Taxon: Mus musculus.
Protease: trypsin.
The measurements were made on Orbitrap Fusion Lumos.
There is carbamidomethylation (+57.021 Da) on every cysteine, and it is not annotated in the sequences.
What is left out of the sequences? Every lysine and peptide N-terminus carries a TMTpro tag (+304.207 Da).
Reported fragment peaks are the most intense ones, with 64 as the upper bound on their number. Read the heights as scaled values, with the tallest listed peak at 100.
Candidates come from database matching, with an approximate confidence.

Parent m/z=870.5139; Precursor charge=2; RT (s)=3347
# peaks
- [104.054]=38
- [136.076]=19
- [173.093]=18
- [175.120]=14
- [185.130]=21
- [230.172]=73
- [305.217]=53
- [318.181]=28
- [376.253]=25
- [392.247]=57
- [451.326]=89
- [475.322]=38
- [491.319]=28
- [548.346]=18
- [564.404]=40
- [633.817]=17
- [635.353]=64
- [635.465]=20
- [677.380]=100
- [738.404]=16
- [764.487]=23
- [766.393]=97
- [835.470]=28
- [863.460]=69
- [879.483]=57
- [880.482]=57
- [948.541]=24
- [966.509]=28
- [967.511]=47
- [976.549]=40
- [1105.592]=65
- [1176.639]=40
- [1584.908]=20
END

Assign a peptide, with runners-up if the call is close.
SVGEWLEAIK (0.99)

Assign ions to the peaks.
185.13	int AI
305.22	intact tag
392.25	b1
451.33	y1
491.32	b2
548.35	b3
564.40	y2
677.38	b4
764.49	y4
835.47	a5
863.46	b5
976.55	b6
1105.59	b7
1176.64	b8

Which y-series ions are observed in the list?
y1, y2 and y4.